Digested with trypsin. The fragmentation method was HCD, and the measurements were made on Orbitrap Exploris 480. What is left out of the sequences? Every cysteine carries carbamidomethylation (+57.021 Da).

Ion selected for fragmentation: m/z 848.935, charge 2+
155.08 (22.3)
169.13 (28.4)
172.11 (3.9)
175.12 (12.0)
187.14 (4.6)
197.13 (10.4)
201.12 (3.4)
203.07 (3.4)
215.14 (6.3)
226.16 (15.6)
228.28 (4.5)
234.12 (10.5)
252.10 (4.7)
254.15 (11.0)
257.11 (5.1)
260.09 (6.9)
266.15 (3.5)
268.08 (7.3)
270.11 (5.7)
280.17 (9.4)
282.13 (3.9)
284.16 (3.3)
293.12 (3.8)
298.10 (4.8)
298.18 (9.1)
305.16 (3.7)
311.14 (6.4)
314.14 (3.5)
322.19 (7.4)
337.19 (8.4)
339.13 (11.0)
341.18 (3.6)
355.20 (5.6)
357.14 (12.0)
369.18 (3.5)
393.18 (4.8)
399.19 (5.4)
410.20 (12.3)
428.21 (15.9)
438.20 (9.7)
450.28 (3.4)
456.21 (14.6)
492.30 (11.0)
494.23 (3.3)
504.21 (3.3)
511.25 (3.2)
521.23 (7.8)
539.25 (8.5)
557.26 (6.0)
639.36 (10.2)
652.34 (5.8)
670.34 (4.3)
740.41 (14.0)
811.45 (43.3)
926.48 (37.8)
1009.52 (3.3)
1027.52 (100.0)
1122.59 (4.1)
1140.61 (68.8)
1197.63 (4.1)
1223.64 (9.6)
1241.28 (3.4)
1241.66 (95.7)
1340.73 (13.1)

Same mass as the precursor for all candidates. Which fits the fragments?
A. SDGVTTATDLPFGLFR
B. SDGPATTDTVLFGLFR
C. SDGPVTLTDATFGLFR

C, which is SDGPVTLTDATFGLFR.

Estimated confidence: very high, 99%
Ions assigned: 155.08 is GP internal | 169.13 is PV-CO internal | 175.12 is y1 | 187.14 is TL-CO internal | 197.13 is PV internal | 201.12 is VT internal | 203.07 is b2 | 215.14 is TL internal | 254.15 is GPV internal | 260.09 is b3 | 270.11 is DGP internal | 280.17 is PVT-H2O internal | 298.18 is PVT internal | 305.16 is y2-NH3 | 322.19 is y2 | 339.13 is b4-H2O | 355.20 is GPVT internal | 357.14 is b4 | 369.18 is DGPV internal | 428.21 is a5 | 438.20 is b5-H2O | 456.21 is b5 | 492.30 is y4 | 539.25 is b6-H2O | 557.26 is b6 | 639.36 is y5 | 652.34 is b7-H2O | 670.34 is b7 | 740.41 is y6 | 811.45 is y7 | 926.48 is y8 | 1009.52 is y9-H2O | 1027.52 is y9 | 1140.61 is y10 | 1223.64 is y11-H2O | 1241.66 is y11 | 1340.73 is y12